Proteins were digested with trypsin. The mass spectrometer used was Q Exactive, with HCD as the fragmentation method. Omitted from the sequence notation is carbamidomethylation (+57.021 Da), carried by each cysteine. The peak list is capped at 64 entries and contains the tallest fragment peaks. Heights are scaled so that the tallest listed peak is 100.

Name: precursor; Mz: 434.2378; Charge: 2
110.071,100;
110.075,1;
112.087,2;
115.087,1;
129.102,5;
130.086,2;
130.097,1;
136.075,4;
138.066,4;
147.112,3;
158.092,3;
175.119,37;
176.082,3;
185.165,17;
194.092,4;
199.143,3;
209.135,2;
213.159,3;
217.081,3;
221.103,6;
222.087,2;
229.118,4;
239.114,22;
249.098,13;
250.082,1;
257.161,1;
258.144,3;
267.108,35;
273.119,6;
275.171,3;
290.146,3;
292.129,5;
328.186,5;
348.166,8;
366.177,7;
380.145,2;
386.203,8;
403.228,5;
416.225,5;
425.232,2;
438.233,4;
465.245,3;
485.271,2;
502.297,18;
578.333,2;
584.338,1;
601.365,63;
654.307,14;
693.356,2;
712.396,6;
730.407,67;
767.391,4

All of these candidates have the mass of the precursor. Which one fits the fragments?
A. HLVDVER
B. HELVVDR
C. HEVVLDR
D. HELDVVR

Option: C; peptide: HEVVLDR. The number of matched b and y ions is 5 for A, 7 for B, 11 for C and 5 for D.

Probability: 99%
Fragment ions: 175.119 -> y1 +R | 290.146 -> y2 +D | 403.228 -> y3 +L | 502.297 -> y4 +V | 601.365 -> y5 +V | 730.407 -> y6 +E | 267.108 -> b2 +HE | 366.177 -> b3 +V | 465.245 -> b4 +V | 578.333 -> b5 +L | 693.356 -> b6 +D | 158.092 -> y1-NH3 | 273.119 -> y2-NH3 | 386.203 -> y3-NH3 | 485.271 -> y4-NH3 | 584.338 -> y5-NH3 | 712.396 -> y6-H2O | 249.098 -> b2-H2O | 348.166 -> b3-H2O | 239.114 -> a2 | 425.232 -> precursor-H2O++ | 185.165 -> internal VL-CO | 199.143 -> internal VV | 213.159 -> internal VL | 229.118 -> internal EV | 328.186 -> internal EVV | 110.071 -> H immonium | 112.087 -> R-NH3 immonium